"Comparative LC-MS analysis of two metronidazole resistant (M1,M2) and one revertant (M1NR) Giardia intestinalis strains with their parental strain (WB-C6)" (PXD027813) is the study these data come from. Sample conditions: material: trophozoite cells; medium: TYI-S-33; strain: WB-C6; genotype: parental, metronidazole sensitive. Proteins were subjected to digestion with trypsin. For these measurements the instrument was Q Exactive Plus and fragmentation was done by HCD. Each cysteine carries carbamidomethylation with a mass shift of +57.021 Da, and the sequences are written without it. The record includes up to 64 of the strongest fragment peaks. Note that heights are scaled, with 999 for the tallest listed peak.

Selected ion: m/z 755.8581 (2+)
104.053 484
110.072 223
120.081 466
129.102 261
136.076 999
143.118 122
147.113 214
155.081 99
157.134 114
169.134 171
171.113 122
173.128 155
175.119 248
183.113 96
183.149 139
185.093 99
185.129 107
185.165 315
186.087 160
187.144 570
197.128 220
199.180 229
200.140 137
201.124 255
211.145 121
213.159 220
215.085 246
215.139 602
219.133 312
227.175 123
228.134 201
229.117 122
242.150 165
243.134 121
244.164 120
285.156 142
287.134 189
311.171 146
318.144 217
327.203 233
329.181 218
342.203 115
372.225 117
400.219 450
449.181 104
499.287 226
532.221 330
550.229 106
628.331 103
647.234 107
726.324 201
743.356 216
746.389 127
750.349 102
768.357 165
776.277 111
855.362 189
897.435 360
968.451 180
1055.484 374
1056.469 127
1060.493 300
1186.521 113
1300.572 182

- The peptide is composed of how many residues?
  Residue count: 14.

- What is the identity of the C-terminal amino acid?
  S = serine.

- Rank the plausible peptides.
  LTNAVEDPGYMTLS
Chance of being right: 0.99

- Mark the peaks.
  219.13 = y_2, 768.36 = y_7, 215.14 = b_2, 329.18 = b_3, 400.22 = b_4, 499.29 = b_5, 628.33 = b_6, 743.36 = b_7, 897.44 = b_9, 1060.49 = b_10, 201.12 = y_2-H2O, 750.35 = y_7-H2O, 197.13 = b_2-H2O, 311.17 = b_3-H2O, 726.32 = b_7-NH3, 187.14 = a_2, 372.23 = a_4, 143.12 = int. AV-CO, 155.08 = int. PG, 171.11 = int. AV, 186.09 = int. NA, 229.12 = int. VE, 285.16 = int. NAV, 287.13 = int. TNA, 318.14 = int. PGY, 449.18 = int. PGYM, 550.23 = int. PGYMT, 104.05 = immonium M, 136.08 = immonium Y

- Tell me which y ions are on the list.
  y2 and y7.

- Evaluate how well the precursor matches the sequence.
  With a calculated m/z of 755.8583, the error comes to -0.3 ppm.

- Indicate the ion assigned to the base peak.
  m/z 136.076 is labelled immonium Y, which refers to the immonium ion of tyrosine.